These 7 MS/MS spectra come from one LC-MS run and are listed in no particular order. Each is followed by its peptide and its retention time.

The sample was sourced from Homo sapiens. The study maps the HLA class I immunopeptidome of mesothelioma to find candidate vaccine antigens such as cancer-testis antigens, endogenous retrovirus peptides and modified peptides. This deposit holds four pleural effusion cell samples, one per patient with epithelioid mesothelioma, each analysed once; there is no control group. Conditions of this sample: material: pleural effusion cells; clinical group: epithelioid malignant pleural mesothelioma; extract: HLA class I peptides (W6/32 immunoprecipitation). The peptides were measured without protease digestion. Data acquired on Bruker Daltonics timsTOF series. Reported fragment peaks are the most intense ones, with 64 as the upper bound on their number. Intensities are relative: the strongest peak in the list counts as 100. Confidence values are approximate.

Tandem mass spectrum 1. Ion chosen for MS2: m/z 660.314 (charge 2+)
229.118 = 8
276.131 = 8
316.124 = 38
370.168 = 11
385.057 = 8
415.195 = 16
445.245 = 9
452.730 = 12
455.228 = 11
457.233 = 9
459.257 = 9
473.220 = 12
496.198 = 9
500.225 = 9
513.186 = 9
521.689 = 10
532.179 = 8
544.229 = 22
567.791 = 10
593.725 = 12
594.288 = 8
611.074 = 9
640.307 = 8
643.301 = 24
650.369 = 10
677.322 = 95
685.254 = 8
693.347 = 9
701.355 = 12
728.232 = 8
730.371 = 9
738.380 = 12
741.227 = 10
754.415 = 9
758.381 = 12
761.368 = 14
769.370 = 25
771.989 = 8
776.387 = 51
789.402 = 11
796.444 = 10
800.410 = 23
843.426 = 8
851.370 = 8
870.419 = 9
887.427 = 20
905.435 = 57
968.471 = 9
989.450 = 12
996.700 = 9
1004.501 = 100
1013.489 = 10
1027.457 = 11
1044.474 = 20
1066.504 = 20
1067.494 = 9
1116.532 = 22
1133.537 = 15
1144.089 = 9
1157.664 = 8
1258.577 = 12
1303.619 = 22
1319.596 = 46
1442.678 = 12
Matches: {"WEVEVGDKTAW": "near certain"}
Fragment annotation:
m/z 276.131: y2
m/z 677.322: y6
m/z 776.387: y7
m/z 905.435: y8
m/z 1004.501: y9
m/z 1133.537: y10
m/z 316.124: b2
m/z 415.195: b3
m/z 544.229: b4
m/z 643.301: b5
m/z 1044.474: b9
m/z 758.381: y7-H2O
m/z 887.427: y8-H2O
m/z 1116.532: y10-NH3
m/z 1027.457: b9-NH3
m/z 229.118: EV internal
Elution time: 35.7 minutes

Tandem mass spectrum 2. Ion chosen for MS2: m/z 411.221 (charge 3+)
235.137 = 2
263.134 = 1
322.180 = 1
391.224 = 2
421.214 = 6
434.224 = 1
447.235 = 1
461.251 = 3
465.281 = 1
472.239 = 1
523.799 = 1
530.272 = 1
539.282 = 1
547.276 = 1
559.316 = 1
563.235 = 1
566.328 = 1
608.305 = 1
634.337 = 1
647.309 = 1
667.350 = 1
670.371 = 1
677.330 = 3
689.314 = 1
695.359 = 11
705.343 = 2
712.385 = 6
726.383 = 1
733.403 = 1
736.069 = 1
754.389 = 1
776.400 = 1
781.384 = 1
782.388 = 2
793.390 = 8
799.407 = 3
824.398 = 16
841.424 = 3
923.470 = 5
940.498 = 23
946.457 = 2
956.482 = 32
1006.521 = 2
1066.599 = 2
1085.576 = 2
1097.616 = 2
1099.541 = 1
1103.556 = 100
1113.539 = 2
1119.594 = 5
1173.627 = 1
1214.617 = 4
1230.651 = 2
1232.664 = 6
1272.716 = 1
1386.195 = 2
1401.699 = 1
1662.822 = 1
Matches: {"KYVESFRRF": "near certain"}
Fragment annotation:
m/z 322.180: y2
m/z 712.385: y5
m/z 841.424: y6
m/z 421.214: y6++
m/z 940.498: y7
m/z 1103.556: y8
m/z 391.224: b3
m/z 754.389: b6
m/z 1066.599: b8
m/z 461.251: y3-NH3
m/z 608.305: y4-NH3
m/z 695.359: y5-NH3
m/z 824.398: y6-NH3
m/z 923.470: y7-NH3
m/z 1085.576: y8-H2O
m/z 447.235: b7-NH3++
m/z 726.383: a6
m/z 263.134: YV internal
Elution time: 16.5 minutes

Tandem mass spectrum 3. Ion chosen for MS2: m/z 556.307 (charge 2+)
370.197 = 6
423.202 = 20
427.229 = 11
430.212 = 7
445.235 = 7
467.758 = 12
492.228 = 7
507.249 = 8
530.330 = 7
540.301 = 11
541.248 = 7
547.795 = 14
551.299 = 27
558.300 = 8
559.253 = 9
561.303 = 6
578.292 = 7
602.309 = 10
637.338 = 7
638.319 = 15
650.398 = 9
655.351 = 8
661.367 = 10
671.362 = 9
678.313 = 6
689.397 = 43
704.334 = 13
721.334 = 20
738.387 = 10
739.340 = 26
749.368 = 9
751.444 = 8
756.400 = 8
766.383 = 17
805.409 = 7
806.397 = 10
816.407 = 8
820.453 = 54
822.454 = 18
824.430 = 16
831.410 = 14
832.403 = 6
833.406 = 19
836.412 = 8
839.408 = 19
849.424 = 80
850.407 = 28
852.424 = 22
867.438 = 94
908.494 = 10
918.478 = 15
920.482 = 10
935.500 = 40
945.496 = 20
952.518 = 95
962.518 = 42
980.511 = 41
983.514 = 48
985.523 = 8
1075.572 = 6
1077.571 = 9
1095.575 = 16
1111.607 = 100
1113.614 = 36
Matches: {"KYMKSQTIL": "near certain"}
Fragment annotation:
m/z 561.303: y5
m/z 689.397: y6
m/z 820.453: y7
m/z 983.514: y8
m/z 423.202: b3
m/z 551.299: b4
m/z 638.319: b5
m/z 766.383: b6
m/z 867.438: b7
m/z 980.511: b8
m/z 749.368: b6-NH3
m/z 849.424: b7-H2O
m/z 850.407: b7-NH3
m/z 962.518: b8-H2O
m/z 738.387: a6
m/z 952.518: a8
m/z 547.795: prec-NH3++
m/z 1111.607: prec
m/z 445.235: KSQT internal
Elution time: 15.5 minutes

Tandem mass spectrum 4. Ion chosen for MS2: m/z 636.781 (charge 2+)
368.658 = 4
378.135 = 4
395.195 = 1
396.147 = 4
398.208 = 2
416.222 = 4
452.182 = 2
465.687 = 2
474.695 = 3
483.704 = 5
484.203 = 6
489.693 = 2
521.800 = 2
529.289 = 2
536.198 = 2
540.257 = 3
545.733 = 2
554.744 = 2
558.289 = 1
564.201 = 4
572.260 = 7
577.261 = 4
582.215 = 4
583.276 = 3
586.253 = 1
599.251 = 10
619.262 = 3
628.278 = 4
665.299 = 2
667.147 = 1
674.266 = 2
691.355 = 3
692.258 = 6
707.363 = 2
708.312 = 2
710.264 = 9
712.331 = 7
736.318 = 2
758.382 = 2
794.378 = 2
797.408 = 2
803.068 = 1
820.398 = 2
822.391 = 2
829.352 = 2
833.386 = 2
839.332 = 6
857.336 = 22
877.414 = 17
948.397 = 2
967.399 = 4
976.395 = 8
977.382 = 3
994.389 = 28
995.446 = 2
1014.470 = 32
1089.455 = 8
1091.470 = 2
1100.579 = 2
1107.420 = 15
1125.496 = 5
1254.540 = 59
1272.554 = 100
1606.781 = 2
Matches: {"EEHGEQFHLF": "near certain"}
Fragment annotation:
m/z 416.222: y3
m/z 691.355: y5
m/z 820.398: y6
m/z 877.414: y7
m/z 1014.470: y8
m/z 572.260: y9++
m/z 396.147: b3
m/z 582.215: b5
m/z 710.264: b6
m/z 857.336: b7
m/z 994.389: b8
m/z 1125.496: y9-H2O
m/z 378.135: b3-H2O
m/z 564.201: b5-H2O
m/z 692.258: b6-H2O
m/z 839.332: b7-H2O
m/z 976.395: b8-H2O
m/z 977.382: b8-NH3
m/z 1089.455: b9-H2O
m/z 545.733: b9-NH3++
m/z 829.352: a7
m/z 628.278: prec-NH3++
m/z 1272.554: prec
m/z 452.182: HGEQ internal
Elution time: 31.5 minutes

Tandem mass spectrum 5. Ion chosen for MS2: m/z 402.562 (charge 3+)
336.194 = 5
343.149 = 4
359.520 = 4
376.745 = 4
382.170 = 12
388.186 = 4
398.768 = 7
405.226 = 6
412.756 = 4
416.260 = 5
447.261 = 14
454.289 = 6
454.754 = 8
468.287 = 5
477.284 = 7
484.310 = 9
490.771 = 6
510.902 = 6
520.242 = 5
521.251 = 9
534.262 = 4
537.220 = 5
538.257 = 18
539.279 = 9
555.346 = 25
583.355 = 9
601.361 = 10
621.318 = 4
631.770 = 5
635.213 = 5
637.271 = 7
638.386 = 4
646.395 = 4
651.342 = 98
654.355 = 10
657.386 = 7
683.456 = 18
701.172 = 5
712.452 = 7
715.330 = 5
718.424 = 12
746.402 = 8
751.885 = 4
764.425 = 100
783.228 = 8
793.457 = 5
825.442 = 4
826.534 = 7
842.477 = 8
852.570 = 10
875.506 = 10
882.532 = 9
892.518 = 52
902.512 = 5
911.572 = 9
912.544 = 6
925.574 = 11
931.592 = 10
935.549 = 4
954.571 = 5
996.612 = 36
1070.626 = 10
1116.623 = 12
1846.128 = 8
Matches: {"AEIKIIREAY": "near certain"}
Fragment annotation:
m/z 538.257: y4
m/z 651.342: y5
m/z 764.425: y6
m/z 892.518: y7
m/z 555.346: b5
m/z 477.284: b8++
m/z 520.242: y4-H2O
m/z 1116.623: y9-H2O
m/z 468.287: b8-H2O++
m/z 484.310: EIKI internal
Elution time: 21.0 minutes

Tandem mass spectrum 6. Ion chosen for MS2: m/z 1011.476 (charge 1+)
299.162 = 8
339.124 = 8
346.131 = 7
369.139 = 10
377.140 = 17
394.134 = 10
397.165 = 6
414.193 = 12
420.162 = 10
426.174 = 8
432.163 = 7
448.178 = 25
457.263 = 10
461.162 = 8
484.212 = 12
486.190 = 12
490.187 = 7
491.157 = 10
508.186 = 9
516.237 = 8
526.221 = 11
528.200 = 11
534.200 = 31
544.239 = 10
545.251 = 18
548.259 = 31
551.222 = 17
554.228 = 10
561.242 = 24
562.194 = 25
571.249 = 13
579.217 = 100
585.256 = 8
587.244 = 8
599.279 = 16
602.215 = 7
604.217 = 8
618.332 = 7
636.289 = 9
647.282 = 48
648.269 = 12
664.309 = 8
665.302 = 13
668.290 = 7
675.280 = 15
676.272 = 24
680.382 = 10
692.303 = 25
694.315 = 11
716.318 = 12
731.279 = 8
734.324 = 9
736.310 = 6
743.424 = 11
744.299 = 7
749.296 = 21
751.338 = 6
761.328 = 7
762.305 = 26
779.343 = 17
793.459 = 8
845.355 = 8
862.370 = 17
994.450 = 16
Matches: {"MFDNALSTL": "near certain"}
Fragment annotation:
m/z 618.332: y6
m/z 394.134: b3
m/z 508.186: b4
m/z 579.217: b5
m/z 692.303: b6
m/z 779.343: b7
m/z 716.318: y7-NH3
m/z 490.187: b4-H2O
m/z 491.157: b4-NH3
m/z 562.194: b5-NH3
m/z 675.280: b6-NH3
m/z 761.328: b7-H2O
m/z 762.305: b7-NH3
m/z 862.370: b8-H2O
m/z 551.222: a5
m/z 664.309: a6
m/z 751.338: a7
m/z 994.450: prec-NH3
m/z 377.140: FDN internal
m/z 414.193: DNAL internal
m/z 448.178: FDNA internal
Elution time: 45.9 minutes

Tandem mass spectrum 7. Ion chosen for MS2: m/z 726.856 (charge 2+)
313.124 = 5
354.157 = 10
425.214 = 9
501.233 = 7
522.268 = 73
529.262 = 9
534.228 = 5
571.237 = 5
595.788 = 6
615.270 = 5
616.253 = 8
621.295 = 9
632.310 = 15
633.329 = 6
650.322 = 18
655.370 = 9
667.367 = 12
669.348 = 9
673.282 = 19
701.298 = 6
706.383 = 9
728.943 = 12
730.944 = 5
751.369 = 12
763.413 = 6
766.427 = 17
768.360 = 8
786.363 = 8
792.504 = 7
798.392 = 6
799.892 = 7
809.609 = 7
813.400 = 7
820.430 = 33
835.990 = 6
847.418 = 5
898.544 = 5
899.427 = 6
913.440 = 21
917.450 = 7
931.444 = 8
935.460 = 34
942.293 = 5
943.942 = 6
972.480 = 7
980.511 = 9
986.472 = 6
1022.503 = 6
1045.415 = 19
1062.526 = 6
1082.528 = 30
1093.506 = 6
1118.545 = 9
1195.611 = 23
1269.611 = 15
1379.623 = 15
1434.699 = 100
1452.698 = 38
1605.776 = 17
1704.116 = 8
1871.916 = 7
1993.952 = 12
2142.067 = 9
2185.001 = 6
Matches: {"QEIFDGIQPKMF": "near certain"}
Fragment annotation:
m/z 425.214: y3
m/z 522.268: y4
m/z 650.322: y5
m/z 763.413: y6
m/z 820.430: y7
m/z 935.460: y8
m/z 1082.528: y9
m/z 1195.611: y10
m/z 931.444: b8
m/z 917.450: y8-H2O
m/z 354.157: b3-NH3
m/z 501.233: b4-NH3
m/z 615.270: b5-H2O
m/z 616.253: b5-NH3
m/z 673.282: b6-NH3
m/z 786.363: b7-NH3
m/z 913.440: b8-H2O
m/z 1269.611: b11-H2O
m/z 1452.698: prec
Elution time: 46.6 minutes